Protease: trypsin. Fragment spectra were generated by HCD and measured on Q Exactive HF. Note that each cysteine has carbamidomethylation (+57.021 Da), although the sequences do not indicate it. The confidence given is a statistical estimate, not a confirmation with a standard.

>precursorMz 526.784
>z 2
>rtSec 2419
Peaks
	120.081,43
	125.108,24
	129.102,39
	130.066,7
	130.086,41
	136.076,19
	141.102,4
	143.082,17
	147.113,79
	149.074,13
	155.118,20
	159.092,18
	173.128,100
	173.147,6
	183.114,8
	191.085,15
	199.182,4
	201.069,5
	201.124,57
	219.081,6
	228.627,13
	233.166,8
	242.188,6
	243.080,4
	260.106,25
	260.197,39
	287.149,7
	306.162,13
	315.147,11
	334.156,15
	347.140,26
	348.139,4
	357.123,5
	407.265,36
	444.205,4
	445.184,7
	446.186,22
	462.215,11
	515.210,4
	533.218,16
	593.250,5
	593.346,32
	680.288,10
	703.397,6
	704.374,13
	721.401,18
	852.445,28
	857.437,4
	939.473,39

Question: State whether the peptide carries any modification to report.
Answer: No, nothing to report.

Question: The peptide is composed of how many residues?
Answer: 8 residues long.

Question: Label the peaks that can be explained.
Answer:
* 147.11 = y1 +K
* 260.20 = y2 +L
* 407.27 = y3 +F
* 593.35 = y4 +W
* 721.40 = y5 +Q
* 852.45 = y6 +M
* 939.47 = y7 +S
* 201.12 = b2 +LS
* 129.10 = y1-H2O
* 130.09 = y1-NH3
* 242.19 = y2-H2O
* 704.37 = y5-NH3
* 183.11 = b2-H2O
* 173.13 = a2
* 191.09 = SM-CO internal
* 201.07 = SM-H2O internal
* 219.08 = SM internal
* 260.11 = MQ internal
* 287.15 = QW-CO internal
* 306.16 = WF-CO internal
* 315.15 = QW internal
* 334.16 = WF internal
* 347.14 = SMQ internal
* 446.19 = MQW internal
* 462.22 = QWF internal
* 533.22 = SMQW internal
* 593.25 = MQWF internal
* 120.08 = imm. F
* 159.09 = imm. W

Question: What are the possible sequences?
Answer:
- LSMQWFLK - 99%

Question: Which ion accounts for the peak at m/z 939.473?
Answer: The m/z 939.473 peak is y7, meaning the last 7 residues (SMQWFLK), charge 1+.

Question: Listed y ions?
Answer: y1, y2, y3, y4, y5, y6 and y7.

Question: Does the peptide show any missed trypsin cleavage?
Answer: No, none.